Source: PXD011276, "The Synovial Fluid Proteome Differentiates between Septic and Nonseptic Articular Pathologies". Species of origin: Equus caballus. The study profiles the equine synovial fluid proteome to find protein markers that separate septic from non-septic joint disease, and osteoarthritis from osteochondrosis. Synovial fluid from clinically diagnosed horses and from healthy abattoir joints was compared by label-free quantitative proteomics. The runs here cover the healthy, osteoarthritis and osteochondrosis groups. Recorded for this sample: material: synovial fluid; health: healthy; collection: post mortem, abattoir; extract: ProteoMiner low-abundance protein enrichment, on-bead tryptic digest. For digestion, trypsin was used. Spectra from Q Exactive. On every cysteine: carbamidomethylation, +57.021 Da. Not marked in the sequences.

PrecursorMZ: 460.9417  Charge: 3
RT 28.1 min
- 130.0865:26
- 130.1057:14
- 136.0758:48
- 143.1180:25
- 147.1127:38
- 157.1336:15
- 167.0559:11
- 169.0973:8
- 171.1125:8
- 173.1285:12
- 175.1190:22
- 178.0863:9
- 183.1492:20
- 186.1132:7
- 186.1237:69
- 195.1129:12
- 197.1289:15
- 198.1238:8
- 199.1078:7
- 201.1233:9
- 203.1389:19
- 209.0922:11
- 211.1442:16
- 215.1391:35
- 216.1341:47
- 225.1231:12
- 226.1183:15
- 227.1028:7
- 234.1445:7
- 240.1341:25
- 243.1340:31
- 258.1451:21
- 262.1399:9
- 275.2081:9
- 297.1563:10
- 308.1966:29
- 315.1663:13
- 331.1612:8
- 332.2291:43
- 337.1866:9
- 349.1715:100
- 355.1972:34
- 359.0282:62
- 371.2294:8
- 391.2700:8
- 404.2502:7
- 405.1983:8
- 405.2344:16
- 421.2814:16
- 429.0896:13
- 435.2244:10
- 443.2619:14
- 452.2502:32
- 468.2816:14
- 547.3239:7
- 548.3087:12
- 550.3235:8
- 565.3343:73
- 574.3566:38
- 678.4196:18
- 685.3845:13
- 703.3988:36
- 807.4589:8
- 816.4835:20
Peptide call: KEPPLLELEGKK
Confidence in the match: near certain
Close rivals: none in contention
Modified residues: none | Elemental formula: C63H109N15O19 | Monoisotopic mass: 1379.8024 Da | Precursor error: +0.6 ppm | Backbone bonds with an ion: 9 of 11 | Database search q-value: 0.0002 | Precursor neutral mass: 1379.803 Da | Order not fixed by the main ion series: K1-E2, L8-E9
Fragment ions:
- y1-NH3, 130.09
- y1, 147.11
- b3-H2O++, 169.10
- b2-H2O, 240.13
- b2, 258.15
- y2, 275.21
- int. EGK-H2O, 297.16
- int. PPL, 308.20
- int. EGK, 315.17
- y3, 332.23
- b3-H2O, 337.19
- b3, 355.20
- int. PPLL, 421.28
- b4-NH3, 435.22
- y4-H2O, 443.26
- b4, 452.25
- b5-H2O, 547.32
- b5-NH3, 548.31
- int. PPLLE, 550.32
- b5, 565.33
- y5, 574.36
- b6, 678.42
- y6-H2O, 685.38
- y6, 703.40
- b7, 807.46
- y7, 816.48